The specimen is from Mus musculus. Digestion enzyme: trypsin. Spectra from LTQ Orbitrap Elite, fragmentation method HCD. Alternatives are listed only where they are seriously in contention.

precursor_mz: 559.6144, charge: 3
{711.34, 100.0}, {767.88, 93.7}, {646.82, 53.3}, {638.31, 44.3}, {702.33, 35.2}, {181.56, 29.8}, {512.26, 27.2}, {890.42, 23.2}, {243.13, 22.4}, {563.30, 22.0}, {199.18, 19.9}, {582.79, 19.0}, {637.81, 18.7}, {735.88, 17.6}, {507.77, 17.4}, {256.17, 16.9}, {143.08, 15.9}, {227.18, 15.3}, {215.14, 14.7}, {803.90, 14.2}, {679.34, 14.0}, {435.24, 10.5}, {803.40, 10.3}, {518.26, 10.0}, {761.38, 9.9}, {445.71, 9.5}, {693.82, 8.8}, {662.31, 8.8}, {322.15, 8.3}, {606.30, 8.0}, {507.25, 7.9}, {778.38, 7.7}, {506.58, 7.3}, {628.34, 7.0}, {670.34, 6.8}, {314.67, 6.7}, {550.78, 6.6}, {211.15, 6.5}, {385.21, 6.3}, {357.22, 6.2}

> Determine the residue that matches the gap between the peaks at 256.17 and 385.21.
They sit 129.04 apart, and that matches glutamate (E) (residue mass 129.04).

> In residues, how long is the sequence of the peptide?
A total of 14 residues.

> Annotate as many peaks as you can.
* 143.08 = b2
* 215.14 = int. LE-CO
* 243.13 = int. LE
* 256.17 = b3
* 322.15 = y2
* 385.21 = b4
* 435.24 = y3
* 512.26 = y12+++
* 518.26 = y8++
* 563.30 = y4
* 582.79 = y9++
* 637.81 = y10-H2O++
* 638.31 = y10-NH3++
* 646.82 = y10++
* 679.34 = y11-CH4SO++
* 702.33 = y11-H2O++
* 711.34 = y11++
* 735.88 = y12-CH4SO++
* 767.88 = y12++
* 778.38 = y6
* 803.40 = y13++
* 803.90 = y13++ isotope

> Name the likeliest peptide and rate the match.
AALEQEKESQQLM[+15.9949]R (confidence 99%)